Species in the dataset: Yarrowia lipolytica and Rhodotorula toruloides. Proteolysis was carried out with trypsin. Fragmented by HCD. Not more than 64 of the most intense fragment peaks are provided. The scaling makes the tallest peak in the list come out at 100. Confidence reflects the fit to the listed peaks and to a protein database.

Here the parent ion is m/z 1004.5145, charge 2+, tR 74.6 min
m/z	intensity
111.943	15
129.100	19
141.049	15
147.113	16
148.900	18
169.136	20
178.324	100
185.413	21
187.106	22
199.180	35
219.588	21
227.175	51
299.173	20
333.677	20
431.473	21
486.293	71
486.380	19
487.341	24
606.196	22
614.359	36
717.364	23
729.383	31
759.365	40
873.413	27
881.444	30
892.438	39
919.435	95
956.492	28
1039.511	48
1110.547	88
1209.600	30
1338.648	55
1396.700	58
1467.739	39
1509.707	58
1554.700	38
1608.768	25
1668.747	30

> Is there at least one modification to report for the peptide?
No modifications to list.

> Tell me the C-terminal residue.
Lysine, written K.

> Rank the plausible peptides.
* LIINSEEVAFYDGAPIEK - 99%

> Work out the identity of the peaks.
147.113 y1; 486.293 y4; 614.359 y6; 729.383 y7; 892.438 y8; 1039.511 y9; 1110.547 y10; 1209.600 y11; 1338.648 y12; 1668.747 y15; 227.175 b2; 881.444 b8-NH3; 199.180 a2